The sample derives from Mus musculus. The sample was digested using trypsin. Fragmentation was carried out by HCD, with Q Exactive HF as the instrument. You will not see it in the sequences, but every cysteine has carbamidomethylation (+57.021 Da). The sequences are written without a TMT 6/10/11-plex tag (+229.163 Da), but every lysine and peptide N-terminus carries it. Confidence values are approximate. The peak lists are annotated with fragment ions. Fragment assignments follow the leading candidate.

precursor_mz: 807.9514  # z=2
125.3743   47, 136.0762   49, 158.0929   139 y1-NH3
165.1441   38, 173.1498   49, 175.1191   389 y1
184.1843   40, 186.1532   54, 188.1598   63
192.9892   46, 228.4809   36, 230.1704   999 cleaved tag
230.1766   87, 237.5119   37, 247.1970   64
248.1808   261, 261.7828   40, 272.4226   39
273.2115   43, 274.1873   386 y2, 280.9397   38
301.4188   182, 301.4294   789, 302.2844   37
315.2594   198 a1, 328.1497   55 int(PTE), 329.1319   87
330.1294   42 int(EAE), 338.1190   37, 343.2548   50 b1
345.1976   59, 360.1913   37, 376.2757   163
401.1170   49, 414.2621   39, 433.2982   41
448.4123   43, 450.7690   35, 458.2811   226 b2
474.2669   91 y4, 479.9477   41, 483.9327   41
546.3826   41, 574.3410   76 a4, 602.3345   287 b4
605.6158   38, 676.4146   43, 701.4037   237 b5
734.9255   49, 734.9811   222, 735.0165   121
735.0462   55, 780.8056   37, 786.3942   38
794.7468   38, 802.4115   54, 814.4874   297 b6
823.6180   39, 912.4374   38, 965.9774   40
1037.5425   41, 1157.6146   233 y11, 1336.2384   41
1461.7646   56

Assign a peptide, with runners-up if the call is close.
1. IDGSVLPTEAEVR (confidence 99%)

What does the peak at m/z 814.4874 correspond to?
m/z: 814.4874 | Ion: b6 | Description: the first 6 residues (IDGSVL), charge 1+

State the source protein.
Centrosomal protein of 104 kDa (Cep104, Q80V31), residues 670 to 682.

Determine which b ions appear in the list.
b1, b2, b4, b5 and b6.